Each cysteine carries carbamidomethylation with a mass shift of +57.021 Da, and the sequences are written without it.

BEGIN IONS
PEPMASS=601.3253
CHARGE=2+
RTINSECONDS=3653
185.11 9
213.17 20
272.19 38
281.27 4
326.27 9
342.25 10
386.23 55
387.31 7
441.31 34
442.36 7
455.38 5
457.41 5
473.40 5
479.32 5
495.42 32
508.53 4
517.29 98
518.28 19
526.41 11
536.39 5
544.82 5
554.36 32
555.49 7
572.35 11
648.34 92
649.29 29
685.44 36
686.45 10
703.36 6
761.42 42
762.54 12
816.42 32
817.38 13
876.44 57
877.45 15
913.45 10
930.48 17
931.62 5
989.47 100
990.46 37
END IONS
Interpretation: LVLDLMMNPR [99%]
Modifications: none; Chemical formula: C52H92N14O14S2; Calculated mass: 1200.6359 Da; Error: +0.1 ppm; Intensity explained: 94%; Source protein: Flagellar attachment zone protein 1 conserved domain-containing protein (TCDM_05004, V5AZQ0)
Ions assigned: 989.47 = y8 | 517.29 = y4 | 648.34 = y5 | 876.44 = y7 | 386.23 = y3 | 761.42 = y6 | 272.19 = y2 | 990.46 = y8 isotope | 685.44 = b6 | 441.31 = b4 | 816.42 = b7 | 495.42 = y8^2+ | 554.36 = b5 | 649.29 = y5 isotope | 213.17 = b2 | 518.28 = y4 isotope | 930.48 = b8 | 877.45 = y7 isotope | 817.38 = b7 isotope | 762.54 = y6 isotope | 526.41 = a5 | 686.45 = b6 isotope | 913.45 = b8-NH3 | 185.11 = a2 | 326.27 = b3 | 555.49 = b5 isotope | 387.31 = y3 isotope | 442.36 = b4 isotope | 536.39 = b5-H2O | 544.82 = y9^2+ | 931.62 = b8 isotope

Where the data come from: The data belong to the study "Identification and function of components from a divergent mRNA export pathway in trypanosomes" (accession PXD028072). Sample organism: Trypanosoma cruzi Dm28c. Experimental condition: strain: Dm28c; genotype: wild type. Protease for the digest: trypsin. The spectra were recorded on LTQ Orbitrap XL ETD. Fragment m/z values are accurate only to about 0.5.